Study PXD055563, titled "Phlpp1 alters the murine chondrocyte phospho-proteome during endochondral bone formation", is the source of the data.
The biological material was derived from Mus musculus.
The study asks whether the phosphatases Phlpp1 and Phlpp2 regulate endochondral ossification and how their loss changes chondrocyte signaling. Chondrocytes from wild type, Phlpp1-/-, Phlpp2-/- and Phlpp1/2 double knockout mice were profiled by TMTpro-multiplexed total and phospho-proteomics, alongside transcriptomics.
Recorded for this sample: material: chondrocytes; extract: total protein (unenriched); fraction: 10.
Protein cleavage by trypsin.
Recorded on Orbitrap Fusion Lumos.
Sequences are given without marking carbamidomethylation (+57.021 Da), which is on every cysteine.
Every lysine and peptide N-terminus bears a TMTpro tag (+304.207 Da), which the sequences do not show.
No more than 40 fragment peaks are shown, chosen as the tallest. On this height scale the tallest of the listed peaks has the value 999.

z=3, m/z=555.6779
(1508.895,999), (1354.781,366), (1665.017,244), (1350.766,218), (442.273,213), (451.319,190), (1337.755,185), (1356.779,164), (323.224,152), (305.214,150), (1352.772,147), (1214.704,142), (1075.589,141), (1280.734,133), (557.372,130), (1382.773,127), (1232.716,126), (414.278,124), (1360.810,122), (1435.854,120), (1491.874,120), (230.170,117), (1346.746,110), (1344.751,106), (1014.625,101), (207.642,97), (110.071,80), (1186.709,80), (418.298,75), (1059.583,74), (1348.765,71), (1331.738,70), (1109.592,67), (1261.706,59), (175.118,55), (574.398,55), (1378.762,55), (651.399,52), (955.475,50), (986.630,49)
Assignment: IRPLTEAEK - 0.90
Elemental formula: C62[13C]14H131N15[15N]4O21
Monoisotopic mass: 1664.0118 Da
Mass error: +0.0 ppm
Matched intensity: 22%
Species: Mus musculus
Observed mass: 1664.012 Da
Order not shown by the fragments: P3-E6, A7-E8
Annotation: intact tag 305.214; b1 418.298; y1 451.319; b2-NH3 557.372; b2 574.398; y3 651.399; a6 986.630; b6 1014.625; a8 1186.709; b8 1214.704; parent 1665.017